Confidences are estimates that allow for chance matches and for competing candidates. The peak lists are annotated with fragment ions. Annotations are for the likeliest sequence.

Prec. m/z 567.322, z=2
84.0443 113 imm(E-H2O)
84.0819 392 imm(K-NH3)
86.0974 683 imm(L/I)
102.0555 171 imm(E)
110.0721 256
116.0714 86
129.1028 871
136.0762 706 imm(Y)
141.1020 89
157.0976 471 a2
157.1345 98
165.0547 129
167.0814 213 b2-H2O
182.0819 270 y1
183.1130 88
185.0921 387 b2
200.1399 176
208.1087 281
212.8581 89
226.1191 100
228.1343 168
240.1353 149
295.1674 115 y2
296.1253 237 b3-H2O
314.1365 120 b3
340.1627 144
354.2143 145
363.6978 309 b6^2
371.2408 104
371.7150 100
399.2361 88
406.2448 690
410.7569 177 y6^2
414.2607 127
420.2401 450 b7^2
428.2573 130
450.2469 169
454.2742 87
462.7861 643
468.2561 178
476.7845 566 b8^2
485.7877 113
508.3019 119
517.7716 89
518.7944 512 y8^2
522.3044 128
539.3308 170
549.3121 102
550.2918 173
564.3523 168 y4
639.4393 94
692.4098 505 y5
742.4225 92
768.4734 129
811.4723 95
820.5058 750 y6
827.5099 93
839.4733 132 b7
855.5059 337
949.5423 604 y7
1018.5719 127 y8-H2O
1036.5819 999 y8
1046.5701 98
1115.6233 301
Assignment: PSEKQRLIY (99%)
Modifications: none; Elemental formula: C51H84N14O15; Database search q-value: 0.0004; From protein: Large proline-rich protein BAG6 (BAG6, P46379); Residues: 53-61; Residues the ladder does not order: none

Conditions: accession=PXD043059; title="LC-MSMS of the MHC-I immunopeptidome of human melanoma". The sample was obtained from Homo sapiens. The sample: extract: MHC class I immunoprecipitated peptides. No protease digestion was performed before the peptides were measured. Acquisition instrument: orbitrap.